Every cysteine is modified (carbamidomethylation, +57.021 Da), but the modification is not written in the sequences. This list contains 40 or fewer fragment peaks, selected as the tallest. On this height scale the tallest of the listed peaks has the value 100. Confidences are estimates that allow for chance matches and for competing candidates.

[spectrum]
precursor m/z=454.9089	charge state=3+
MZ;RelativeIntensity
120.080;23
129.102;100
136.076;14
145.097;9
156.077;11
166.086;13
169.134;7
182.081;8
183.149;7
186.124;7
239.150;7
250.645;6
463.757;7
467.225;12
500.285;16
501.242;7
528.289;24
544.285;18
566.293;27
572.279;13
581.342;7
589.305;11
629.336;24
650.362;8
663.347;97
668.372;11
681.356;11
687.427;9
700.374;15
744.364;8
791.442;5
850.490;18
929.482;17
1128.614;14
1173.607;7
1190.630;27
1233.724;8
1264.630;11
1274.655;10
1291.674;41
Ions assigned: {"182.08": "y1", "467.23": "y3", "566.29": "y4", "663.35": "y5", "791.44": "y6", "1190.63": "y10", "1291.67": "y11", "572.28": "b6", "700.37": "b7", "1173.61": "y10-17", "1274.66": "y11-17", "145.10": "a2", "544.29": "a6", "136.08": "Imm-Y"}
Sequences that fit:
1) ATGRGEKPVREY, probability 99%
Modifications: none
Error: -0.2 ppm
Backbone bonds with an ion: 7 of 11
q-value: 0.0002
Source protein: Proteasome subunit alpha type-7 (pas-4, Q95005)
Position in protein: 161-172
Species: Caenorhabditis elegans
Measured neutral mass: 1361.705 Da
Specificity: one end was not made by the enzyme
Stretches of unproven order: G3-E6, R10-E11

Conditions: The sample was taken from Caenorhabditis elegans. Conditions of this sample: strain: syp-4::ha(ie29); gfp::cosa-1(meIs8); genotype: HA-tagged SYP-4, GFP-tagged COSA-1; material: meiotic nuclei from germline; time: young adult (48 hours after L1); medium: peptone-enriched nematode growth medium with E. coli OP50; treatment: bait: anti-HA antibody (SYP-4::HA); extract: anti-HA immunoprecipitation, in-gel digestion. The digesting enzyme was chymotrypsin.